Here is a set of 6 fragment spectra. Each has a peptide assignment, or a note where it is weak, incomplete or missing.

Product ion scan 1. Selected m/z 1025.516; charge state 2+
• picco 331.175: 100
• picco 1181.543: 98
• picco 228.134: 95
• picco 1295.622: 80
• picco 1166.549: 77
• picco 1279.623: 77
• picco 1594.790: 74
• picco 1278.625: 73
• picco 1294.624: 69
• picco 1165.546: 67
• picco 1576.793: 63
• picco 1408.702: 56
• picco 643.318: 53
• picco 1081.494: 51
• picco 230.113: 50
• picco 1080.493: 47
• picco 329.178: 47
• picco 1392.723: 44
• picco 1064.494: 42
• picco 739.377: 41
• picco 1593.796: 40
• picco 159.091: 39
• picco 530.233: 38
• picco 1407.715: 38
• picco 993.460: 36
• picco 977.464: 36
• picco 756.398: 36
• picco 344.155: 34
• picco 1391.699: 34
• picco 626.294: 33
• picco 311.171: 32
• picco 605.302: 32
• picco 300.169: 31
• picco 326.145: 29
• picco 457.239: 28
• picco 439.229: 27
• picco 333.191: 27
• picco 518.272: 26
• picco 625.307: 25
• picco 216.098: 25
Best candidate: none found
Observed mass: 2049.017 Da

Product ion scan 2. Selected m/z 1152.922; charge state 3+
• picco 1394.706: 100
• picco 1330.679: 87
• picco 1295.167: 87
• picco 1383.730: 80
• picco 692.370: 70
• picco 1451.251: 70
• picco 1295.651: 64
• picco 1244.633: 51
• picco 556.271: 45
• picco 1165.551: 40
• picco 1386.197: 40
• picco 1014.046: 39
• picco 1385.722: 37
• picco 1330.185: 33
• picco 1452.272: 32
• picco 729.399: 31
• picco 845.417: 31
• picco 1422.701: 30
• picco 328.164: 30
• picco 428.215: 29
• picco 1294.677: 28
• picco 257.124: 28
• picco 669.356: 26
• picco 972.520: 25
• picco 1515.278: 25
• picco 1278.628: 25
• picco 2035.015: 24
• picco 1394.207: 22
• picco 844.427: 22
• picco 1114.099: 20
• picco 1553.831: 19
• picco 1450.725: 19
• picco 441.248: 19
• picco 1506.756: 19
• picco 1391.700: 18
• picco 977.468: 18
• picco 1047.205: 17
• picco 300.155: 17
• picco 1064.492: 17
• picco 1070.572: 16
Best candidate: DIAQQLQATC[Carbamidomethyl]TSLGSSIQ[Deamidated]GLPTNVKDQVQQAR 0.85
Mods: carbamidomethylation on C10 and deamidation on Q18
Monoisotopic mass: 3455.7315 Da
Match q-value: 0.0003
Organism: Homo sapiens
Observed mass: 3455.744 Da
Assignments:
m/z 729.399: y6
m/z 844.427: y7
m/z 972.520: y8
m/z 1383.730: y12
m/z 692.370: y12++
m/z 1553.831: y14
m/z 1014.046: y19++
m/z 1070.572: y20++
m/z 1114.099: y21++
m/z 1244.633: y23++
m/z 1295.167: y24++
m/z 1330.679: y25++
m/z 1394.706: y26++
m/z 1451.251: y27++
m/z 1515.278: y28++
m/z 300.155: b3
m/z 428.215: b4
m/z 556.271: b5
m/z 669.356: b6
m/z 1386.197: y26-NH3++
m/z 1506.756: y28-NH3++
m/z 257.124: int(QQ)
m/z 328.164: int(AQQ)
m/z 441.248: int(IAQQ)

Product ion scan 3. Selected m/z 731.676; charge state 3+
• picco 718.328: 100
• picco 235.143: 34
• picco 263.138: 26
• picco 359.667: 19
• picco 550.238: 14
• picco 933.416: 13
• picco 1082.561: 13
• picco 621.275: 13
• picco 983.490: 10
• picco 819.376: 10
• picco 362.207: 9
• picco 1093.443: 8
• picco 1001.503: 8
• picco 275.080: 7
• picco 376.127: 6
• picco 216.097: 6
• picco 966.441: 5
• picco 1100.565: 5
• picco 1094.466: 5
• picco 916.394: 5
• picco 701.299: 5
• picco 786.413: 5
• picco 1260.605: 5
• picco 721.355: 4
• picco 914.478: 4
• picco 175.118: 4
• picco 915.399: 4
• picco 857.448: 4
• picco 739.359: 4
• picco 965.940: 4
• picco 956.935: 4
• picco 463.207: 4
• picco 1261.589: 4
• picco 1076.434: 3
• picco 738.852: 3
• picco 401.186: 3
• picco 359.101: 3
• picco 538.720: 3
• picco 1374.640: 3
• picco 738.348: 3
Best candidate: no confident match
Observed mass: 2192.006 Da

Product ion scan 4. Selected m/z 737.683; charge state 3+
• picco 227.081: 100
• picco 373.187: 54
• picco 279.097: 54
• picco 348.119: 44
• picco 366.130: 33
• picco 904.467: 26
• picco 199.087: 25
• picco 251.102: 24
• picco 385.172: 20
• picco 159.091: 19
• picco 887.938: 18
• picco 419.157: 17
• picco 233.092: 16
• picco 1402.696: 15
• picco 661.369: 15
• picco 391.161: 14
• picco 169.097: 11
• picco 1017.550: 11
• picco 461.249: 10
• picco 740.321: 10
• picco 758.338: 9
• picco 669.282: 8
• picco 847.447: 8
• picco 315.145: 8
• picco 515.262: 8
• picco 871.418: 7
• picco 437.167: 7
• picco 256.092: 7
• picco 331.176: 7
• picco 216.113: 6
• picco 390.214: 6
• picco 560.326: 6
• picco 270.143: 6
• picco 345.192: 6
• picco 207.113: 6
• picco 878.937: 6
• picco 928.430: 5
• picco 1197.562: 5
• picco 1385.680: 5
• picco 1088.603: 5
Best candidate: unassigned
Observed mass: 2210.027 Da

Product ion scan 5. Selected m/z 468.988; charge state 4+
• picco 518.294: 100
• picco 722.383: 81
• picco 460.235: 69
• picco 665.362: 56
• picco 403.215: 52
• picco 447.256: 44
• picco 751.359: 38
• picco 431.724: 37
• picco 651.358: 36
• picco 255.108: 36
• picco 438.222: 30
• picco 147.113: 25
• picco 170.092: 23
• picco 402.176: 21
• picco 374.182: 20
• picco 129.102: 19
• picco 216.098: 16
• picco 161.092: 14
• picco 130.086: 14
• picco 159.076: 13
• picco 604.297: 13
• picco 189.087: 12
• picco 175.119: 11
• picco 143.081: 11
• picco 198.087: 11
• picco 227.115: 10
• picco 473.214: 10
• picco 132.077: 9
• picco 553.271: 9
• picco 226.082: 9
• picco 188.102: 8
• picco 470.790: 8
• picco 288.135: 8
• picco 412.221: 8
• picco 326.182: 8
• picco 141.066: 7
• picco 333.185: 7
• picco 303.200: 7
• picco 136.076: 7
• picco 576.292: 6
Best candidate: NQQITHANN[Deamidated]TVSNFKR 0.15; or NQQITHAN[Deamidated]NTVSNFKR 0.15
The fragments leave the site open.
Observed mass: 1871.923 Da
Assignments (first sequence):
m/z 175.119: y1
m/z 651.358: y5
m/z 326.182: y5++
m/z 576.292: y10++
m/z 226.082: b2-NH3

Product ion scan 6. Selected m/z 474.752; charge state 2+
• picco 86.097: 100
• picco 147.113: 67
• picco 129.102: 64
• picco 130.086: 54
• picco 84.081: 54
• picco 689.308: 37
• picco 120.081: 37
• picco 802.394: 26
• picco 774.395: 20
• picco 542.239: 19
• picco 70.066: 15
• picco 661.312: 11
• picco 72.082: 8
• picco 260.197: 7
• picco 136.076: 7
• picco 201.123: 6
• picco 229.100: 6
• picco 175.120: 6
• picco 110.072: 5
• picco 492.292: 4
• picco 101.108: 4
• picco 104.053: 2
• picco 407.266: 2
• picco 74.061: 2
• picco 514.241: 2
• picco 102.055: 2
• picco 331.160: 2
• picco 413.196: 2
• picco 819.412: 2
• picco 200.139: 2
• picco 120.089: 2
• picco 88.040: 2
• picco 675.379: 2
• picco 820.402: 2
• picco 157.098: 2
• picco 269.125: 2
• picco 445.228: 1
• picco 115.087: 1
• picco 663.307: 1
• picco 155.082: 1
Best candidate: C[Pyro-carbamidomethyl]IREFLK 0.65
Observed mass: 947.489 Da
Assignments:
m/z 147.113: y1
m/z 260.197: y2
m/z 407.266: y3
m/z 413.196: b3
m/z 542.239: b4
m/z 689.308: b5
m/z 802.394: b6
m/z 129.102: y1-H2O
m/z 130.086: y1-NH3
m/z 675.379: y5-NH3
m/z 229.100: a2
m/z 514.241: a4
m/z 661.312: a5
m/z 774.395: a6
m/z 84.081: Imm-K-NH3
m/z 86.097: Imm-L/I
m/z 101.108: Imm-K
m/z 102.055: Imm-E
m/z 120.081: Imm-F

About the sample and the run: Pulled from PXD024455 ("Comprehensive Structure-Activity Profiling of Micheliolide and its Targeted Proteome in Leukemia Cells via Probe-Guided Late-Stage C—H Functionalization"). The sample was sourced from Homo sapiens. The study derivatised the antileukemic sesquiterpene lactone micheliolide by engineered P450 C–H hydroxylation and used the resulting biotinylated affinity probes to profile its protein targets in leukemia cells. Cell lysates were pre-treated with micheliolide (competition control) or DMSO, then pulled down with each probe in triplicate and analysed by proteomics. The sample: strain: M9-ENL1; material: cell lysate; extract: neutravidin pull-down with biotinylated micheliolide probe. Enzyme used for proteolysis: trypsin. Instrument used: Q Exactive Plus. Fragmentation used: HCD.